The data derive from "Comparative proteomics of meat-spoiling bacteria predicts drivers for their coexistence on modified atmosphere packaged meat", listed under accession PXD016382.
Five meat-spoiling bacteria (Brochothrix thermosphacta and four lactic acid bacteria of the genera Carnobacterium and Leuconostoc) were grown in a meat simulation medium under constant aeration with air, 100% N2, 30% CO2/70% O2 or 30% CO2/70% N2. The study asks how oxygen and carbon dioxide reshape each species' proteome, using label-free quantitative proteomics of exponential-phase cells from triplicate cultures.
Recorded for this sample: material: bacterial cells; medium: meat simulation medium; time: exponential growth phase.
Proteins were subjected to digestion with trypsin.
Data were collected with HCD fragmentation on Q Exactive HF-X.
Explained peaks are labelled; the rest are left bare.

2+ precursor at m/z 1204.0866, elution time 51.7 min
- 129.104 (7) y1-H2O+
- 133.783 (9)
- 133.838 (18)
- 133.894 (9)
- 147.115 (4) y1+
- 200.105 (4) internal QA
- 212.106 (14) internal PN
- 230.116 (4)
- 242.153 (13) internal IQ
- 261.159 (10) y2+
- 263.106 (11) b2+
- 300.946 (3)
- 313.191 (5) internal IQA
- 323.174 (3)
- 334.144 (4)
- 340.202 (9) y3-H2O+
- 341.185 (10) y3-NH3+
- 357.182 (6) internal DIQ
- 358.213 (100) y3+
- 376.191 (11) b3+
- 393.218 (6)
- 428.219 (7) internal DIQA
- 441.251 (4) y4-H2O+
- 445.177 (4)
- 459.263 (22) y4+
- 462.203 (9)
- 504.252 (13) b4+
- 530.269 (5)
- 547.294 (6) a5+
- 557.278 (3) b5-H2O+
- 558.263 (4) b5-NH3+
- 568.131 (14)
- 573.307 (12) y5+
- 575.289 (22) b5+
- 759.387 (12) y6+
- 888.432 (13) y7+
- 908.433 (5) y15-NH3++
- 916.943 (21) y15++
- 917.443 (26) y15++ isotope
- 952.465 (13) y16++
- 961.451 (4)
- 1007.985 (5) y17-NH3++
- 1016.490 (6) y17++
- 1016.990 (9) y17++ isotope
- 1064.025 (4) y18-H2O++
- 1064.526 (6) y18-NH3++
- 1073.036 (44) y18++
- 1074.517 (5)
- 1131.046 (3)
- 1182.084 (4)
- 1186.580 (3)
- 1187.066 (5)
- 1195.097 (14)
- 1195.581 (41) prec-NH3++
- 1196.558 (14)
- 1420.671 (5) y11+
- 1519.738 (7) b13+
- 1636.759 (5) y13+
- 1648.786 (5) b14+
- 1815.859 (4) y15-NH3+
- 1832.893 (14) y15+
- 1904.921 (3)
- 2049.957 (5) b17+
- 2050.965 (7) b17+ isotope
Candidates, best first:
1) FDIQAPVSEFNRDEWNTPNK 99%
Formula: C107H155N29O35
Intensity explained: 79%
Bonds covered: 13 of 19
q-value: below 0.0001
Observed mass: 2406.159 Da
Order taken from the database: F1-D2, P6-V7, S8-E9, F10-D13